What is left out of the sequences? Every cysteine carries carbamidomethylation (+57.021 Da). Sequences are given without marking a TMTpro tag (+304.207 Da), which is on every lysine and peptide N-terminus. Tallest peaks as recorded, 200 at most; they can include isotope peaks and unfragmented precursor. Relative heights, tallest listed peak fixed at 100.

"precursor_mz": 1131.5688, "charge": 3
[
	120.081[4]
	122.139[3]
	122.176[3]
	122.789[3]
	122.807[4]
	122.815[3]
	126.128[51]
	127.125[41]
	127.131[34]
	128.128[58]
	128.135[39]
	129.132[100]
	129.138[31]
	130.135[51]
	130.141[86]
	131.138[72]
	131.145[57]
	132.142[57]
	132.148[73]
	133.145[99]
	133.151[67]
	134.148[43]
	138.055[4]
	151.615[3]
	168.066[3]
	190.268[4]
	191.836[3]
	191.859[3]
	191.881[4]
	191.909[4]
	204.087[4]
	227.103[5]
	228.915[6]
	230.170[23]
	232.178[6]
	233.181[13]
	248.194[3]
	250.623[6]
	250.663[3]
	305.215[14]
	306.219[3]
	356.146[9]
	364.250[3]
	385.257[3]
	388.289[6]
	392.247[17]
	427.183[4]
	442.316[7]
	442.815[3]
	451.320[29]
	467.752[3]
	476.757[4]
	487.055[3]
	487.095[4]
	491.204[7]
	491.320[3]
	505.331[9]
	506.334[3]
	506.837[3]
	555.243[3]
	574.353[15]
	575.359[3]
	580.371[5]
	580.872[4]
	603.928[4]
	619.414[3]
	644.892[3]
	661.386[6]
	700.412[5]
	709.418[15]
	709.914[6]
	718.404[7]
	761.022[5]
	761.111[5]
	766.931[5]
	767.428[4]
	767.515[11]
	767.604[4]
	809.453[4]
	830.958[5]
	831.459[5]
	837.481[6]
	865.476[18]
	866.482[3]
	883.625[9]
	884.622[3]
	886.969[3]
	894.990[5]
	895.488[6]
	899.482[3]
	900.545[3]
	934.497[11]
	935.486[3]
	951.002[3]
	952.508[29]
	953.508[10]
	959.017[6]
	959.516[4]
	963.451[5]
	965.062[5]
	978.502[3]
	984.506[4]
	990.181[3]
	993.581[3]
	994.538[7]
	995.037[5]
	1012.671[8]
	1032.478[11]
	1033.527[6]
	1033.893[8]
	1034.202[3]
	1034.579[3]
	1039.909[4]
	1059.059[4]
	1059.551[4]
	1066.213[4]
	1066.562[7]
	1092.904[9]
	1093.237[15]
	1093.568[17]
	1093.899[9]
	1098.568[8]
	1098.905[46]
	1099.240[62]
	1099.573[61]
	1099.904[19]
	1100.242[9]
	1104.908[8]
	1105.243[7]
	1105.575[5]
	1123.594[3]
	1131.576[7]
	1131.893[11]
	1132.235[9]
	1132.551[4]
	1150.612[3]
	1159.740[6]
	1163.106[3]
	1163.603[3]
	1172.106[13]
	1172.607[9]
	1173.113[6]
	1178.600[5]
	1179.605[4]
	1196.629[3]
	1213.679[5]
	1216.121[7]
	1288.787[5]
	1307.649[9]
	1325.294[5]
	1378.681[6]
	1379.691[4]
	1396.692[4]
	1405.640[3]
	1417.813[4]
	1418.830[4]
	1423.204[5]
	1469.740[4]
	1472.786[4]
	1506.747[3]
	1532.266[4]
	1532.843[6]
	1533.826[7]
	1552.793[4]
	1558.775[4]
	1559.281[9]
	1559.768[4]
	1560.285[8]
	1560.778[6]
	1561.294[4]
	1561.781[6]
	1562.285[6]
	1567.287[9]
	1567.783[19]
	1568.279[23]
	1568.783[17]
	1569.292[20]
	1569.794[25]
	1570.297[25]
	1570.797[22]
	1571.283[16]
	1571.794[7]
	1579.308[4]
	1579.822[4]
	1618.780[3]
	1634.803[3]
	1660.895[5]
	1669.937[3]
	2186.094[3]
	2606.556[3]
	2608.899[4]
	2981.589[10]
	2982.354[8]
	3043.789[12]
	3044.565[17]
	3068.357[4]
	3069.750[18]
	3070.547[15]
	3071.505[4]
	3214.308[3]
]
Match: SLS(+79.97)SGFSPEEAQQQDEEFEKK
Conf.: 0.65
Other contenders: SLSS(+79.97)GFSPEEAQQQDEEFEKK [0.35]
Same sequence; the site is what is uncertain.
Protein: 182 kDa tankyrase-1-binding protein (Tnks1bp1, P58871) | Location: 974-994 | Protein's organism: Mus musculus
Annotated peaks for the leading candidate: 451.320: y1; 883.625: y2; 442.316: y2^2; 1012.671: y3; 506.837: y3^2; 1159.740: y4; 580.371: y4^2; 1288.787: y5; 644.892: y5^2; 1417.813: y6; 709.418: y6^2; 1532.843: y7; 766.931: y7^2; 1660.895: y8; 830.958: y8^2; 894.990: y9^2; 959.017: y10^2; 994.538: y11^2; 1059.059: y12^2; 1123.594: y13^2; 1172.106: y14^2; 392.247: b1; 505.331: b2; 963.451: b6; 1405.640: b10; 700.412: y6-H2O^2; 1163.106: y14-H2O^2; 574.353: b3-H3PO4; 661.386: b4-H3PO4; 718.404: b5-H3PO4; 865.476: b6-H3PO4; 952.508: b7-H3PO4; 1032.478: b7-H2O; 1178.600: b9-H3PO4; 1307.649: b10-H3PO4; 1378.681: b11-H3PO4; 1506.747: b12-H3PO4; 1634.803: b13-H3PO4; 364.250: a1; 1098.905: prec-H3PO4^3; 227.103: internal PE; 356.146: internal PEE; 427.183: internal PEEA; 555.243: internal PEEAQ; 120.081: imm. F; 305.215: tag ion; 126.128: reporter ion; 127.125: reporter ion; 127.131: reporter ion; 128.128: reporter ion; 128.135: reporter ion; 129.132: reporter ion; 129.138: reporter ion; 130.135: reporter ion; 130.141: reporter ion; 131.138: reporter ion; 131.145: reporter ion; 132.142: reporter ion; 132.148: reporter ion; 133.145: reporter ion; 133.151: reporter ion; 134.148: reporter ion; 306.219: tag ion iso1; 442.815: y2^2 iso1; 506.334: b2 iso1; 575.359: b3-H3PO4 iso1; 580.872: y4^2 iso1; 709.914: y6^2 iso1; 767.428: y7^2 iso1; 831.459: y8^2 iso1; 866.482: b6-H3PO4 iso1; 884.622: y2 iso1; 895.488: y9^2 iso1; 953.508: b7-H3PO4 iso1; 959.516: y10^2 iso1; 995.037: y11^2 iso1; 1099.240: prec-H3PO4^3 iso1; 1099.573: prec-H3PO4^3 iso2; 1099.904: prec-H3PO4^3 iso3; 1163.603: y14-H2O^2 iso1; 1172.607: y14^2 iso1; 1173.113: y14^2 iso2; 1179.605: b9-H3PO4 iso1; 1379.691: b11-H3PO4 iso1

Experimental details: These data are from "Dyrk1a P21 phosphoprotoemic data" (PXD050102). The biological material was derived from Mus musculus. Whole brains snap-frozen, trypsin-digested, fractionated by solid-phase extraction; phosphopeptides enriched by site-specific antibody immunoaffinity (protein A beads); LC-MS/MS on Orbitrap Fusion. Experimental condition: material: whole brain; time: postnatal day 21; extract: phosphopeptide immunoaffinity enrichment. enzyme=trypsin. Setup: Orbitrap Fusion, HCD.